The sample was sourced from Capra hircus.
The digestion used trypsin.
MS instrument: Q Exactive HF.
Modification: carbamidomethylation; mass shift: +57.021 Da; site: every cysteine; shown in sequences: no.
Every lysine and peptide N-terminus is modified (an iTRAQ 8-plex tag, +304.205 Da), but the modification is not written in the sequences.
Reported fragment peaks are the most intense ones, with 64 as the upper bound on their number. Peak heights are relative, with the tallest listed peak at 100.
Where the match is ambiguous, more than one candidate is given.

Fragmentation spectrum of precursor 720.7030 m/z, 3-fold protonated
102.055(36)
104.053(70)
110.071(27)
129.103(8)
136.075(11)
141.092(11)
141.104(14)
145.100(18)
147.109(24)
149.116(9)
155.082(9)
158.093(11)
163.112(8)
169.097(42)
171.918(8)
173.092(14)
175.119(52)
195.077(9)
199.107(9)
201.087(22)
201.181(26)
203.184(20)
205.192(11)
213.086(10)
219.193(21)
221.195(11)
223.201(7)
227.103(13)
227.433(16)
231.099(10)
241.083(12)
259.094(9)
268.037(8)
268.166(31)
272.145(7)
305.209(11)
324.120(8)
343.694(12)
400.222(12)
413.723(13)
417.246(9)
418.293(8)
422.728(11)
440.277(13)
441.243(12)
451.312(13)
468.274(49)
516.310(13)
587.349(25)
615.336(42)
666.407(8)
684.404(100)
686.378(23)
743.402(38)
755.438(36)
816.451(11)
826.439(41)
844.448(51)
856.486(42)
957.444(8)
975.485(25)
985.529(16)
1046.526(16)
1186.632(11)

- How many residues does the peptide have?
  It contains 17 residues.

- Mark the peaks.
  175.12 y1 +R, 417.25 y3 +LE, 516.31 y4 +V, 587.35 y5 +A, 684.40 y6 +P, 755.44 y7 +A, 856.49 y8 +T, 985.53 y9 +E, 468.27 b1 +Y, 615.34 b2 +F, 686.38 b3 +A, 743.40 b4 +G, 844.45 b5 +T, 975.49 b6 +M, 1046.53 b7 +A, 158.09 y1-NH3, 400.22 y3-NH3, 826.44 b5-H2O, 440.28 a1, 816.45 a5, 155.08 TA-H2O internal, 169.10 AP internal, 173.09 TA internal, 201.09 AE internal, 213.09 ET-H2O internal, 231.10 ET internal, 268.17 PAV internal, 102.06 immonium E, 104.05 immonium M, 136.08 immonium Y

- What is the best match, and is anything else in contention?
  * YFAGTMAEETAPAVLER	0.99

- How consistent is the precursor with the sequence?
  By calculation the m/z is 720.7031, which means an error of -0.2 ppm.

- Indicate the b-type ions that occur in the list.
  b1, b2, b3, b4, b5, b6 and b7.